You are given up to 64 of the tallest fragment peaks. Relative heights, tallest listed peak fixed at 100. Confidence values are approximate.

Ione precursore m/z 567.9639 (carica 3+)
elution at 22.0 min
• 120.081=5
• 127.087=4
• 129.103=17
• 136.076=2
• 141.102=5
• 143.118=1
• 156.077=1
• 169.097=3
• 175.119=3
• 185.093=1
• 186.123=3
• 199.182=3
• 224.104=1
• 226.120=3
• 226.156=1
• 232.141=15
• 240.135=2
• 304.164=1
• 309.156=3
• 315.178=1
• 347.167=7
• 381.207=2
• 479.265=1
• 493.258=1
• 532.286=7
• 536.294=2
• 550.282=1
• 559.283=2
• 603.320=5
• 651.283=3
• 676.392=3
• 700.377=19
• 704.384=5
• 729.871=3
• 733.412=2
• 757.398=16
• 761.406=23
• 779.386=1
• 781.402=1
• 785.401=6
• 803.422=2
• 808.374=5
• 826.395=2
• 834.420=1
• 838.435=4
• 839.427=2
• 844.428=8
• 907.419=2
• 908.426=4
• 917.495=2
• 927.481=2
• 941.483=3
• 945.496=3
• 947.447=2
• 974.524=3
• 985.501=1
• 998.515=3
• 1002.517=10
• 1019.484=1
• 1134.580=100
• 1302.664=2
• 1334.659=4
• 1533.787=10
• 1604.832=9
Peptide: PAGPRGPAGPSGPAGKDGR [firm]
PTMs: none; Chemical formula: C71H116N26O23; Error: -0.5 ppm; Cleavages seen: 14 of 18; Protein: Collagen alpha-2(I) chain (COL1A2, P08123); Position in protein: 1049-1067; Order taken from the database: P4-G6, P7-A8, G15-K16
Marked peaks: 175.119 = y1, 232.141 = y2, 347.167 = y3, 532.286 = y5, 603.320 = y6, 700.377 = y7, 757.398 = y8, 844.428 = y9, 941.483 = y10, 998.515 = y11, 1533.787 = y17, 1604.832 = y18, 169.097 = b2, 226.120 = b3, 536.294 = b6, 704.384 = b8, 761.406 = b9, 381.207 = b9(2+), 945.496 = b11, 1002.517 = b12, 550.282 = b13(2+), 927.481 = b11-H2O, 141.102 = a2, 676.392 = a8, 733.412 = a9, 917.495 = a11, 974.524 = a12, 185.093 = internal PS, 186.123 = internal GK

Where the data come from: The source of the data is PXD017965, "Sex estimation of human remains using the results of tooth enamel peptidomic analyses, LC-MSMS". Derived from Homo sapiens. Sample conditions: material: tooth enamel (archaeological remains). The workflow contained no protease digestion step. Instrument used: Q Exactive.